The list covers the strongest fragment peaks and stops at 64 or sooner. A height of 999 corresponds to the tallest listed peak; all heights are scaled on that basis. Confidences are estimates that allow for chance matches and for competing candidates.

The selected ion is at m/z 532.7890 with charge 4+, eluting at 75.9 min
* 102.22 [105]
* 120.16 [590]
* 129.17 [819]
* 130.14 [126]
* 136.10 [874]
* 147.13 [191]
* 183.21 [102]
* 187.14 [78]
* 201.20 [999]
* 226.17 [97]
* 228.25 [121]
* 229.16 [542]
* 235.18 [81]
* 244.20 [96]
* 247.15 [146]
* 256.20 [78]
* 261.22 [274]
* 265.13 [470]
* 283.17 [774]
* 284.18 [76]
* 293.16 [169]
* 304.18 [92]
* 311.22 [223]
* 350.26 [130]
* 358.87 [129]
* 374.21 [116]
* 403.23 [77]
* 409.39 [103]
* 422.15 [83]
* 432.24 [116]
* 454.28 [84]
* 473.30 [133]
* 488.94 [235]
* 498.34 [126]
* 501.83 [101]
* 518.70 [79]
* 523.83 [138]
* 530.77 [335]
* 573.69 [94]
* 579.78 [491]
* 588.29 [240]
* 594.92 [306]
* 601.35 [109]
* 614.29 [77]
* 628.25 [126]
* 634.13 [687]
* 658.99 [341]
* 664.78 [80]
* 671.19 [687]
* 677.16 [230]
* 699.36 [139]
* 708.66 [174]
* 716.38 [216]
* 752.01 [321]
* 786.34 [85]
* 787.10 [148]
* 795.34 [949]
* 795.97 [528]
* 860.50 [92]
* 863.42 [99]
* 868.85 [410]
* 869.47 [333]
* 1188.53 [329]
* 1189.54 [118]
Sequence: VEYFSSVKPDLFKDVINK
Confidence: very strong, 99%
Competing matches: nothing close
Precursor mass error: +0.8 ppm
Neutral mass: 2127.127 Da
Stretches of unproven order: P9-D10
Annotated peaks: 120.16 [F immonium] | 129.17 [y_1-H2O] | 136.10 [Y immonium] | 147.13 [y_1] | 201.20 [a_2] | 229.16 [b_2] | 261.22 [y_2] | 358.87 [y_6^2 or y_9-H2O^3] | 374.21 [y_3] | 432.24 [y_7^2] | 473.30 [y_4] | 488.94 [y_8^2] | 501.83 [y_13^3] | 530.77 [y_14^3] | 579.78 [y_15^3] | 588.29 [y_5] | 594.92 [y_10^2] | 634.13 [y_16^3] | 658.99 [y_11^2] | 677.16 [y_17^3] | 699.36 [y_6-NH3 or y_12-H2O^2] | 708.66 [y_12^2] | 716.38 [y_6] | 752.01 [y_13^2] | 795.34 [y_14^2] | 863.42 [y_7] | 868.85 [y_15^2] | 1188.53 [y_10] | 1189.54 [y_10 M+1]

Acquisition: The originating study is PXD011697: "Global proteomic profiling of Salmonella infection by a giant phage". Species: Salmonella phage SPN3US. The sample: material: cells; medium: M9CA medium with glucose. Protease for the digest: trypsin. Measured on Orbitrap Fusion Lumos. Expect fragment mass errors of up to 0.5 m/z.